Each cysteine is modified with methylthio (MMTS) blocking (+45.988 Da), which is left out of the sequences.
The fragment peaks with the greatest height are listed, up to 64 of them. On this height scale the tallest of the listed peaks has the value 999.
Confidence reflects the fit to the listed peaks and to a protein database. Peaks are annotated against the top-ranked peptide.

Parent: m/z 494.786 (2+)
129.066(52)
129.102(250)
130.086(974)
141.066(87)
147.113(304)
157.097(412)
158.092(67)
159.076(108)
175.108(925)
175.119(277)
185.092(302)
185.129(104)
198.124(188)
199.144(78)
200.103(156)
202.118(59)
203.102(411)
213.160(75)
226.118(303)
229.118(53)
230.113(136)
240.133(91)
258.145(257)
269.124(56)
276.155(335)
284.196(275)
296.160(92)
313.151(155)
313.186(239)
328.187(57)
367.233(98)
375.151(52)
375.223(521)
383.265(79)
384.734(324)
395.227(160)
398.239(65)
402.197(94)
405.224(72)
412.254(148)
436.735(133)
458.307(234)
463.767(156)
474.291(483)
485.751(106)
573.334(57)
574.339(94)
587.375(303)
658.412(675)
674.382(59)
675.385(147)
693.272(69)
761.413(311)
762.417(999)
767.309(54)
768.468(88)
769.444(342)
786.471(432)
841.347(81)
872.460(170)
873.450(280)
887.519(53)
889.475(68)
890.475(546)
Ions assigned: {"147.11": "y1", "276.16": "y2", "375.22": "y3", "474.29": "y4", "587.38": "y5", "658.41": "y6", "786.47": "y7", "887.52": "y8", "203.10": "b2", "402.20": "b4", "129.10": "y1-H2O", "130.09": "y1-NH3", "258.15": "y2-H2O", "768.47": "y7-H2O", "769.44": "y7-NH3", "384.73": "y7-H2O 2+", "185.09": "b2-H2O", "313.15": "b3-H2O", "175.11": "a2", "185.13": "internal AI", "199.14": "internal VV", "200.10": "internal QA", "202.12": "internal TQ-CO", "213.16": "internal IV", "229.12": "internal VE", "230.11": "internal TQ", "284.20": "internal AIV", "313.19": "internal QAI", "328.19": "internal VVE", "383.27": "internal AIVV", "412.25": "internal QAIV"}
Leading candidate: TTQAIVVEK 99%
PTMs: none | Molecular formula: C43H77N11O15 | Theoretical neutral mass: 987.5601 Da | Cleavages seen: 8 of 8 | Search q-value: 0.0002 | Cleavage: one end was not made by the enzyme

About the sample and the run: This one is from Marchantia polymorpha. The enzyme used for digestion was trypsin. Fragment spectra were generated by HCD and measured on Orbitrap Exploris 480.